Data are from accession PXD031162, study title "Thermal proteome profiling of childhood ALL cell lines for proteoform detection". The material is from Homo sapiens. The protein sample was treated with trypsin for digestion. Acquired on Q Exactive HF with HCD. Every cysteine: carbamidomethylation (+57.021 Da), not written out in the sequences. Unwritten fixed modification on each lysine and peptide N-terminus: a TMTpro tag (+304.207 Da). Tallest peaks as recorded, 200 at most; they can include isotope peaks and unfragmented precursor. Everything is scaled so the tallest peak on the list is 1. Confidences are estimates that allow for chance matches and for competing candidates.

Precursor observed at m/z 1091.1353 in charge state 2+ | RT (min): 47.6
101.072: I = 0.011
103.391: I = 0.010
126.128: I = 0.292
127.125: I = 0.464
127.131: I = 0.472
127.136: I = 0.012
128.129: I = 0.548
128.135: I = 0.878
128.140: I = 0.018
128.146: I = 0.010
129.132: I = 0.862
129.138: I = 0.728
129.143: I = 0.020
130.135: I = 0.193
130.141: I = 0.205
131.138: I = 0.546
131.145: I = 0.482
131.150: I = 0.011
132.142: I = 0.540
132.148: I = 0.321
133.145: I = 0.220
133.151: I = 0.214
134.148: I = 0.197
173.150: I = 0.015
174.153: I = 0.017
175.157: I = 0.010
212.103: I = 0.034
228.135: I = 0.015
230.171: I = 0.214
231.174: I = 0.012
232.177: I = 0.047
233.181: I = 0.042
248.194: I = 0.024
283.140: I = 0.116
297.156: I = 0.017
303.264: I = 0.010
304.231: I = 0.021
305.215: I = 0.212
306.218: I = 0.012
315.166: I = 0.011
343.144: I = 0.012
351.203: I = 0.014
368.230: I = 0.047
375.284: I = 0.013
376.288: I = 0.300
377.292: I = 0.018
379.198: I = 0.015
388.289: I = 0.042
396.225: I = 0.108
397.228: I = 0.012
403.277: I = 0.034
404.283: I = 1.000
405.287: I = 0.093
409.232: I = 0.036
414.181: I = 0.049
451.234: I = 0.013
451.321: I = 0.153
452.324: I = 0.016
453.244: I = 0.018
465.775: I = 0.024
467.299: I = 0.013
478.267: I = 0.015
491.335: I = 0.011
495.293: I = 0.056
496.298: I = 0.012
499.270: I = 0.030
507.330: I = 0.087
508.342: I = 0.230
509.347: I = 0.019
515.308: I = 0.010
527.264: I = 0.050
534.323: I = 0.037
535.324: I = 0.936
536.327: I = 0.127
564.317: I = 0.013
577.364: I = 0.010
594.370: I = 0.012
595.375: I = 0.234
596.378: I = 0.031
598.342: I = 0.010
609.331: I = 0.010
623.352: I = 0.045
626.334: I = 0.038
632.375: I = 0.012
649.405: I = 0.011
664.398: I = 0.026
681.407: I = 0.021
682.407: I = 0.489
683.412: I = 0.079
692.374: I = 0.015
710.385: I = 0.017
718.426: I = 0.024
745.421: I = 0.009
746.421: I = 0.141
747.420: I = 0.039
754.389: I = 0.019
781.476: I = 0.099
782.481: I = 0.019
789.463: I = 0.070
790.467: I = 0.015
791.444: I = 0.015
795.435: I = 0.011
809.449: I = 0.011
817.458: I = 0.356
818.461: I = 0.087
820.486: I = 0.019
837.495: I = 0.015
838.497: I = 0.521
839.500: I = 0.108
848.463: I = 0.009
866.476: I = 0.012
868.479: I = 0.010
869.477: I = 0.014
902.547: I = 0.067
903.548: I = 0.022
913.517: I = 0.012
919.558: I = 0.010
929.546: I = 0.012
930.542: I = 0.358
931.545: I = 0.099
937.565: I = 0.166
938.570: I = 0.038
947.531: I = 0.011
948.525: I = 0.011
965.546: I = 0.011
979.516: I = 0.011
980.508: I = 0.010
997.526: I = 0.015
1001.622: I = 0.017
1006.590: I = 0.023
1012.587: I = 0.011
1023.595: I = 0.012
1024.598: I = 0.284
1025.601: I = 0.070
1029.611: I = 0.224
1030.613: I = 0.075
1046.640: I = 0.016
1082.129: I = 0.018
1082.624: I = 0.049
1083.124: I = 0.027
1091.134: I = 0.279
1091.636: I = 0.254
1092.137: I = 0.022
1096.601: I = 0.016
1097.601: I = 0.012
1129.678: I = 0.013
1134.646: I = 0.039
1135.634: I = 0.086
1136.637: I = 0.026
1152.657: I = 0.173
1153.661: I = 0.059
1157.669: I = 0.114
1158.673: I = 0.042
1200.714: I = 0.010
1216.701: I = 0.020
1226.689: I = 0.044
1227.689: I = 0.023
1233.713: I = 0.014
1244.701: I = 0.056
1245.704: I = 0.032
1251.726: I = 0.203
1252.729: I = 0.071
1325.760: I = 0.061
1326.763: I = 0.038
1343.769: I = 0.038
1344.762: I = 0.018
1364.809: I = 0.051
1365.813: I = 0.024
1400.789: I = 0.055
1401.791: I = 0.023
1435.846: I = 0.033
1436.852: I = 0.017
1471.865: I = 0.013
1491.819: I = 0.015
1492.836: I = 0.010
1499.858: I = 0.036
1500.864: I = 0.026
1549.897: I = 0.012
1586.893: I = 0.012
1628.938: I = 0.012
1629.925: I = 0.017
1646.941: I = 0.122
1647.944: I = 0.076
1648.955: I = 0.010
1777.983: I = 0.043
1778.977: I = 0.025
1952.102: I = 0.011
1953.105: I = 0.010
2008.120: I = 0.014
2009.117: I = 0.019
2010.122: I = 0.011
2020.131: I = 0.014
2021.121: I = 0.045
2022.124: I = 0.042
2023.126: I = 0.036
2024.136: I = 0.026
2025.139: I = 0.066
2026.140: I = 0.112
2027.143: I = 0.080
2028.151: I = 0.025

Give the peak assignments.
101.072 is imm(Q); 126.128 is reporter ion; 127.125 is reporter ion; 127.131 is reporter ion; 127.136 is reporter ion; 128.129 is reporter ion; 128.135 is reporter ion; 128.140 is reporter ion; 129.132 is reporter ion; 129.138 is reporter ion; 129.143 is reporter ion; 130.135 is reporter ion; 130.141 is reporter ion; 131.138 is reporter ion; 131.145 is reporter ion; 131.150 is reporter ion; 132.142 is reporter ion; 132.148 is reporter ion; 133.145 is reporter ion; 133.151 is reporter ion; 134.148 is reporter ion; 212.103 is internal-PN; 228.135 is internal-VQ; 283.140 is internal-PNA; 297.156 is internal-VQS-H2O; 305.215 is tag ion; 306.218 is tag ion isotope; 315.166 is internal-VQS; 343.144 is internal-MPN; 376.288 is a1; 377.292 is a1 isotope; 396.225 is internal-PNAI; 397.228 is internal-PNAI isotope; 404.283 is b1; 405.287 is b1 isotope; 414.181 is internal-MPNA; 451.321 is y1; 452.324 is y1 isotope; 495.293 is internal-PNAIV; 496.298 is internal-PNAIV isotope; 507.330 is a2; 508.342 is y2; 509.347 is y2 isotope; 535.324 is b2; 536.327 is b2 isotope; 577.364 is y3-H2O; 595.375 is y3; 596.378 is y3 isotope; 623.352 is internal-PNAIVQ; 632.375 is b3; 664.398 is y4-H2O; 682.407 is y4; 683.412 is y4 isotope; 718.426 is y12++; 746.421 is b4; 747.420 is b4 isotope; 781.476 is y5; 782.481 is y5 isotope; 789.463 is a5; 790.467 is a5 isotope; 817.458 is b5; 818.461 is b5 isotope; 820.486 is y6-H2O; 838.497 is y6; 839.500 is y6 isotope; 902.547 is a6; 903.548 is a6 isotope; 913.517 is b6-NH3; 919.558 is y7-H2O; 930.542 is b6; 931.545 is b6 isotope; 937.565 is y7; 938.570 is y7 isotope; 1001.622 is a7; 1006.590 is y8-H2O; 1012.587 is b7-NH3; 1024.598 is y8; 1025.601 is y8 isotope; 1029.611 is b7; 1030.613 is b7 isotope; 1082.129 is p-H2O++; 1082.624 is p-NH3++; 1083.124 is p-NH3++ isotope; 1091.134 is p++; 1091.636 is p++ isotope; 1092.137 is p++ 2nd isotope; 1129.678 is a8; 1134.646 is y9-H2O; 1135.634 is y9-NH3; 1136.637 is y9-NH3 isotope; 1152.657 is y9; 1153.661 is y9 isotope; 1157.669 is b8; 1158.673 is b8 isotope; 1216.701 is a9; 1226.689 is b9-H2O; 1227.689 is b9-H2O isotope; 1233.713 is y10-H2O; 1244.701 is b9; 1245.704 is b9 isotope; 1251.726 is y10; 1252.729 is y10 isotope; 1325.760 is b10-H2O; 1326.763 is b10-H2O isotope; 1343.769 is b10; 1344.762 is b10 isotope; 1364.809 is y11; 1365.813 is y11 isotope; 1400.789 is b11; 1401.791 is b11 isotope; 1435.846 is y12; 1436.852 is y12 isotope; 1471.865 is a12; 1499.858 is b12; 1500.864 is b12 isotope; 1549.897 is y13; 1586.893 is b13; 1628.938 is y14-H2O; 1629.925 is y14-NH3; 1646.941 is y14; 1647.944 is y14 isotope; 1648.955 is y14 2nd isotope; 1777.983 is y15; 1778.977 is y15 isotope

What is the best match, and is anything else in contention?
VMPNAIVQSVGVSSGK (0.99)

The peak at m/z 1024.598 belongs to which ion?
At m/z 1024.598 the ion is y8, which denotes the last 8 residues (SVGVSSGK), charge 1+.